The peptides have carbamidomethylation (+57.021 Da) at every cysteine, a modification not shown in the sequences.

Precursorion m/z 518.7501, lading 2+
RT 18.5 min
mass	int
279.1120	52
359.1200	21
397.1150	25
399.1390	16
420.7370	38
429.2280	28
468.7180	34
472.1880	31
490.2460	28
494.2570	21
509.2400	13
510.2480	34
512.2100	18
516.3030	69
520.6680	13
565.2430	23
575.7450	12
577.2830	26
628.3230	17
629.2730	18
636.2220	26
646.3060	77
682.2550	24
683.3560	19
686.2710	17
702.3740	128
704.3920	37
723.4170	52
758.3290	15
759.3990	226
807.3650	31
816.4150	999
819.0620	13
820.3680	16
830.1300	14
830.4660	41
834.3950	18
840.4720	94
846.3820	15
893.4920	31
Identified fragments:
ion	m/z
y(6)	702.3740
y(7)	759.3990
y(8)	816.4150
y(9)^2	490.2460
b(7)	636.2220
y(5)-17	628.3230
int(GGED)	359.1200
Interpretation: GYGGGEDILR (0.99)
Chemical formula: C44H69N13O16 | Monoisotopic mass: 1035.4985 Da | Backbone bonds with an ion: 5 of 9 | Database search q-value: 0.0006 | Protein match: TFIIS N-terminal domain-containing protein (PDIGIT_LOCUS4186, A0A9W4U8U2) | Location: 430-439 | Species: Periconia digitata | Neutral mass: 1035.486 Da

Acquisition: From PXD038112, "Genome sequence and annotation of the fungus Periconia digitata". The sample under study is from Periconia digitata. The sample: strain: Y3 (CNCM I-4278); material: mycelium. Protein cleavage by trypsin. The experiment used timsTOF Pro as its mass spectrometer.